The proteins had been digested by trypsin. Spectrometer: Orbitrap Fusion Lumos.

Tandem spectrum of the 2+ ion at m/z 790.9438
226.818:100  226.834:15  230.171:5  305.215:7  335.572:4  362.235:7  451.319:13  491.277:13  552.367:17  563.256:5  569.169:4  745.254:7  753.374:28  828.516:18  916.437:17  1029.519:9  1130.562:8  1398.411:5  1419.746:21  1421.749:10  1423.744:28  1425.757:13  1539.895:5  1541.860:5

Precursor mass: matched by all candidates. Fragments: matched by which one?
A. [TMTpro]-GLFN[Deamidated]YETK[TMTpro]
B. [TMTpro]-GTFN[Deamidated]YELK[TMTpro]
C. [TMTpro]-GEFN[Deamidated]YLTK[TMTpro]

The answer is [TMTpro]-GEFN[Deamidated]YLTK[TMTpro], option C. The b and y ion matches total 5 for A, 3 for B and 9 for C.

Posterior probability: 98%
Annotated peaks:
305.215  intact tag
362.235  b(1)
451.319  y(1)
491.277  b(2)
552.367  y(2)
753.374  b(4)
828.516  y(4)
916.437  b(5)
1029.519  b(6)
1130.562  b(7)